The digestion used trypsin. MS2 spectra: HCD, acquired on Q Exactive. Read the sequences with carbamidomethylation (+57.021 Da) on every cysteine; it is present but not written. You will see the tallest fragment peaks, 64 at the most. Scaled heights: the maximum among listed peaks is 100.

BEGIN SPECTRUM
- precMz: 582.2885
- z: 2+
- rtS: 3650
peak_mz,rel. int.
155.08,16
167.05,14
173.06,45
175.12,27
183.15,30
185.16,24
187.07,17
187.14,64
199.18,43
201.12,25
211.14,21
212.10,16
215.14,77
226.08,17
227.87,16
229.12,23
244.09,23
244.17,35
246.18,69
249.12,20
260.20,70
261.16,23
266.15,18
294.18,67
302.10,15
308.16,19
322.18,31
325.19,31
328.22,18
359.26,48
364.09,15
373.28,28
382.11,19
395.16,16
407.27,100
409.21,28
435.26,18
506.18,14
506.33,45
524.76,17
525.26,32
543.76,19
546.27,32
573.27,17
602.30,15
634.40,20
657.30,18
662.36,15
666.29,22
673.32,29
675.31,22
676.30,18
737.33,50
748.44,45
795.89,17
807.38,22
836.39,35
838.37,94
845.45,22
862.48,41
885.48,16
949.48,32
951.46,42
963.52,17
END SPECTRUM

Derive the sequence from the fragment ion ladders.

The 2+ precursor ion, m/z 582.2885, has neutral mass 1162.562 Da.

The y ions, taken from the C-terminus, build up from water plus a proton (19.018):
y2 246.18: +227.16 = a gap consistent with K + V
y3 359.26: +113.08 = L/I
y4 506.33: +147.07 = F
y5 634.40: +128.07 = Q
y6 748.44: +114.04 = N
y7 862.48: +114.04 = N
From the last y ion up to MH+: 301.09 = a gap consistent with D + W

Take a proton (1.007) as the start and read the b series from the N-terminus:
b2 173.06: +172.05 = a gap consistent with D + G
b3 302.10: +129.04 = E

Sequence with mass gaps: {172.05}ENNQFL{227.16}. I and L are not distinguished.

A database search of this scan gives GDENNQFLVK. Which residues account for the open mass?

172.05: GD, 172.048 by calculation
227.16: VK, 227.163 by calculation
Whole peptide: calculated 1162.562 Da, measured 1162.562.

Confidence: 0.99
Peak assignments:
- 246.18: y2
- 359.26: y3
- 748.44: y6
- 506.33: y4
- 173.06: b2
- 862.48: y7
- 845.45: y7-NH3
- 634.40: y5
- 302.10: b3